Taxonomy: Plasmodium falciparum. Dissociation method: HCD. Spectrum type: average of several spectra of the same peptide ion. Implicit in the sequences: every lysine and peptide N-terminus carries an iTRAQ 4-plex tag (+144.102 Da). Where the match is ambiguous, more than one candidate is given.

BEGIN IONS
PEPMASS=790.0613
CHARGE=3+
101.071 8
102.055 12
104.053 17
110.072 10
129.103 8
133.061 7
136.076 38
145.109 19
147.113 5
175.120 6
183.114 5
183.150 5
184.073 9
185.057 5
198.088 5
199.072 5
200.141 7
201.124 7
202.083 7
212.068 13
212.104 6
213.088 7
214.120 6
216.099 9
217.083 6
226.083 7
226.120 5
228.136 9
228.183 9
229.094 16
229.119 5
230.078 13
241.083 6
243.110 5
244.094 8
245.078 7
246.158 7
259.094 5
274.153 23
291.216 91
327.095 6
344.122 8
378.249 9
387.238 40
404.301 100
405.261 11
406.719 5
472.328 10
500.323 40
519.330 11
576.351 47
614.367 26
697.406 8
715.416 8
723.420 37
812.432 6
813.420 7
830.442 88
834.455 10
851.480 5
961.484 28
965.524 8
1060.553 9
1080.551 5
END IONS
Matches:
  ELINTDMVNNDNQFGDLK - 99%
Mods: only the fixed ones
Monoisotopic mass: 2367.1620 Da
Backbone bonds with an ion: 16 of 17
Stretches of unproven order: none
Ion assignments:
ion	m/z
immonium Q	101.071
immonium E	102.055
immonium M	104.053
intact tag	145.109
internal NT-H2O	198.088
internal TD-H2O	199.072
internal IN-CO	200.141
internal DL-CO	201.124
internal ND-CO	202.083
internal VN	214.120
internal NT	216.099
internal TD	217.083
internal IN	228.136
internal NN	229.094
internal DL	229.119
internal ND	230.078
internal NQ	243.110
a1	246.158
b1	274.153
y1	291.216
internal NND	344.122
b2	387.238
y2	404.301
a3	472.328
b3	500.323
y3	519.330
y4	576.351
b4	614.367
b5-H2O	697.406
b5	715.416
y5	723.420
b6-H2O	812.432
b6-NH3	813.420
b6	830.442
y6-NH3	834.455
y6	851.480
b7	961.484
y7	965.524
b8	1060.553
y8	1080.551